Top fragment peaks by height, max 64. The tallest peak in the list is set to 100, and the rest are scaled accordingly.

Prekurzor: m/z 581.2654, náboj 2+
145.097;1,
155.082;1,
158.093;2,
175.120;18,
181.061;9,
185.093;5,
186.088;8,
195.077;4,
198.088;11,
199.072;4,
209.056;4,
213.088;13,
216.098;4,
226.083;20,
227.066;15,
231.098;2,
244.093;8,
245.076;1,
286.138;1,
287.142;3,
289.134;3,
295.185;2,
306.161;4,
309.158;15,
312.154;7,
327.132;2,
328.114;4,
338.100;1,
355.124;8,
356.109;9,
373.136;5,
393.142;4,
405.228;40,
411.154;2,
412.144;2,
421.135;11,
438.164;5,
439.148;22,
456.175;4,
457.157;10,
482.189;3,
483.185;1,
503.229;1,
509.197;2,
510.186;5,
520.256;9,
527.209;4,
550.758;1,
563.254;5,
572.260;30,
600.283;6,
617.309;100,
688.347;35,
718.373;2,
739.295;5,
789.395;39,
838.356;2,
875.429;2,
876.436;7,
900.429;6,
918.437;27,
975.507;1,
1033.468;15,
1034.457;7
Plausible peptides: {"QDETAPDVMR": "secure"}
Molecular formula: C46H76N14O19S; Mass error: +2.6 ppm; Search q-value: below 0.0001; Protein match: DgoK, 2-dehydro-3-deoxygalactonokinase (dgoK, Q579F6); Protein positions: 116-125; Species: Brucella abortus; Measured neutral mass: 1160.516 Da; Order not shown by the fragments: none
Peak identities:
y1-17	158.093
y1	175.120
int PD-28	185.093
int PD	213.088
a2	216.098
b2-18	226.083
b2-17	227.066
int ET	231.098
b2	244.093
int DE	245.076
y2-17	289.134
y2	306.161
y5(2+)	309.158
int PDV	312.154
b3-18	355.124
b3-17	356.109
b3	373.136
y3	405.228
b4-18	456.175
b4-17	457.157
y4-17	503.229
y4	520.256
b5-18	527.209
precursor-18(2+)	572.260
y5-17	600.283
y5	617.309
y6	688.347
b7-18	739.295
y7	789.395
b8-18	838.356
y8-18	900.429
y8	918.437
y9	1033.468

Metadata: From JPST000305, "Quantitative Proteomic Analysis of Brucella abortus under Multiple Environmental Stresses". The sample was taken from Brucella abortus. Protein cleavage by trypsin. Instrument: Q Exactive.